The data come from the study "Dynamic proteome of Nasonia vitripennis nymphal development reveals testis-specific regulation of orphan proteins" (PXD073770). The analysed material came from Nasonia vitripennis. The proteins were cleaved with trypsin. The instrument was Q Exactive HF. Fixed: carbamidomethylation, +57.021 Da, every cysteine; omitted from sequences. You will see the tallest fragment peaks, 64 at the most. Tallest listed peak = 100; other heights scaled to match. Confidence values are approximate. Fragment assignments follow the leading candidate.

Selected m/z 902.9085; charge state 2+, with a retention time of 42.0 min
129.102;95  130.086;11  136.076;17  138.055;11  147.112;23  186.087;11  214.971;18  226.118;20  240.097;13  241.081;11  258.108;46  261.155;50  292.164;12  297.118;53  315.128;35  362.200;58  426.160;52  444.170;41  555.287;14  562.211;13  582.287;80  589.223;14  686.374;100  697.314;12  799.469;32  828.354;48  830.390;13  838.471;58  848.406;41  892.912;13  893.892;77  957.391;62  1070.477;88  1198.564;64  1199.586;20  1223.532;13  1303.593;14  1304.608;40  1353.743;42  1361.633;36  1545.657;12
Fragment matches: y1 +K at 147.112, y2 +N at 261.155, y3 +T at 362.200, y5 +GY at 582.287, y6 +D at 697.314, y7 +M at 828.354, y8 +E at 957.391, y9 +I at 1070.477, y10 +K at 1198.564, y11 +Y at 1361.633, b3 +EGQ at 315.128, b4 +E at 444.170, b7 +YKI at 848.406, b10 +EMD at 1223.532, y1-H2O at 129.102, y1-NH3 at 130.086, b3-H2O at 297.118, b4-H2O at 426.160, b5-H2O at 589.223, b7-H2O at 830.390, precursor-H2O²⁺ at 893.892, int(GQ) at 186.087, int(QE-H2O) at 240.097, int(QE) at 258.108, int(YK) at 292.164, Y immonium at 136.076
First choice: EGQEYKIEMDGYTNK
Certainty: very likely
Other candidates: EQGEYKIEMDGYTNK, long shot
Two adjacent residues could be the other way round.
Modified residues: none | Chemical formula: C77H117N19O29S | Monoisotopic mass: 1803.7985 Da | Matched intensity: 72% | Bond coverage: 11 of 14 | Protein match: Uncharacterized protein (100118565, A0A7M6UW47) | Taxon: Nasonia vitripennis | Stretches of unproven order: E1-Q3, G11-Y12